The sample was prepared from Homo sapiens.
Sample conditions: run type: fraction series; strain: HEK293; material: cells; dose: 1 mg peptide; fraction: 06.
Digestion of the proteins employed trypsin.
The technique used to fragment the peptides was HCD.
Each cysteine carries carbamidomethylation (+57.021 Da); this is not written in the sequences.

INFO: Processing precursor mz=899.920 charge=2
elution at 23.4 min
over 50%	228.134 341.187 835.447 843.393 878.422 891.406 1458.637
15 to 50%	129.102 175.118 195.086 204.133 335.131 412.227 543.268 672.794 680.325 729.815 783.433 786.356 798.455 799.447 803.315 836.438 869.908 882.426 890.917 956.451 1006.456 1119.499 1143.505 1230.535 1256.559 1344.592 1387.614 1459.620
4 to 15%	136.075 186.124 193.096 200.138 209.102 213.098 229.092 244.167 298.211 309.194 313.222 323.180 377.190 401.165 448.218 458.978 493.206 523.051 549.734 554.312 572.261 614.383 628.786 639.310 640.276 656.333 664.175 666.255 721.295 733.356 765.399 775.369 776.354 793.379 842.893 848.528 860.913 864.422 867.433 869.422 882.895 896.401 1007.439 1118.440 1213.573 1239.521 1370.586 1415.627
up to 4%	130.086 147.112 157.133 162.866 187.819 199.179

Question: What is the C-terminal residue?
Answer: Lysine (K).

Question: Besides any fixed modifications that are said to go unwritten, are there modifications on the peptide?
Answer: Yes, report carbamylation on the N-terminus.

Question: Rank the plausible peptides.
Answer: (carb)-ALLNNSHYYHMAHGK
How sure: 99%

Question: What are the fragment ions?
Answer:
y1-H2O	129.102
y1-NH3	130.086
immonium Y	136.075
y1	147.112
y2-H2O	186.124
internal HG	195.086
a2	200.138
y2	204.133
internal AH	209.102
b2	228.134
internal NN	229.092
a3	313.222
y3-H2O	323.180
y3	341.187
y4	412.227
y5	543.268
y9²⁺	572.261
b10²⁺	628.786
b6-NH3	639.310
b6	656.333
y11²⁺	672.794
y6	680.325
y12-NH3²⁺	721.295
y12²⁺	729.815
a7	765.399
b7-H2O	775.369
b7-NH3	776.354
y13²⁺	786.356
b7	793.379
y14²⁺	842.893
y7	843.393
precursor-H2O²⁺	890.917
precursor-NH3²⁺	891.406
b8	956.451
y8	1006.456
b9	1119.499
y9	1143.505
y10	1230.535
b10	1256.559
y11	1344.592
b11-NH3	1370.586
b11	1387.614
b12	1458.637

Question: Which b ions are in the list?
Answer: b2, b6, b7, b8, b9, b10, b11 and b12.

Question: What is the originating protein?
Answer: Dihydrolipoyl dehydrogenase, mitochondrial (DLD, P09622), residues 90 to 104.

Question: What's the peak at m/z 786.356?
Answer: For m/z 786.356, the assignment is y13²⁺: the last 13 residues (LNNSHYYHMAHGK), charge 2+.

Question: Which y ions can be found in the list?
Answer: y1, y2, y3, y4, y5, y6, y7, y8, y9, y10, y11, y12, y13 and y14.